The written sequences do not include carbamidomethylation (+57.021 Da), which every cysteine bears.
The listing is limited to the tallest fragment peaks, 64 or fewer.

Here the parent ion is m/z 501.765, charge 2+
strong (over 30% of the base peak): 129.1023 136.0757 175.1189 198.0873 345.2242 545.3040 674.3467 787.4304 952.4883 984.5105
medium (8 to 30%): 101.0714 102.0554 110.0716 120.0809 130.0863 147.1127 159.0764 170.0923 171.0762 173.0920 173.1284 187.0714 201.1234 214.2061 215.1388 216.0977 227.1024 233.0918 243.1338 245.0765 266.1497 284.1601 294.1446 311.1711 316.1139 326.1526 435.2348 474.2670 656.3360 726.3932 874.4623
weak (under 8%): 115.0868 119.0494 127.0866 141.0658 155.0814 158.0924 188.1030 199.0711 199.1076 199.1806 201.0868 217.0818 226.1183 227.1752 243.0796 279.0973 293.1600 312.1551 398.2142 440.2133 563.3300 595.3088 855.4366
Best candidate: QSIEAEGLR
Confidence: very strong, 99%
Modified residues: none | Matched intensity: 41% | Backbone bonds with an ion: 7 of 8 | Measured neutral mass: 1001.515 Da | Residues the ladder does not order: G7-L8
Labelled peaks: 101.07 (a1); 102.06 (imm. E); 158.09 (y1-NH3); 175.12 (y1); 188.10 (a2); 198.09 (b2-H2O); 199.07 (b2-NH3); 216.10 (b2); 311.17 (b3-H2O); 312.16 (b3-NH3); 345.22 (y3); 440.21 (b4-H2O); 474.27 (y4); 545.30 (y5); 656.34 (y6-H2O); 674.35 (y6); 787.43 (y7); 874.46 (y8)

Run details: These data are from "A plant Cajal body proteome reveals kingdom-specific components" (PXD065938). The sample was taken from Nicotiana benthamiana. Sample details: material: leaf; extract: streptavidin-enriched biotinylated proteins; treatment: biotin labelling; method: Q Exactive HF, top7; pooled peak list. The peptides result from digestion with trypsin. Note that fragments of known charge are reported as if singly charged.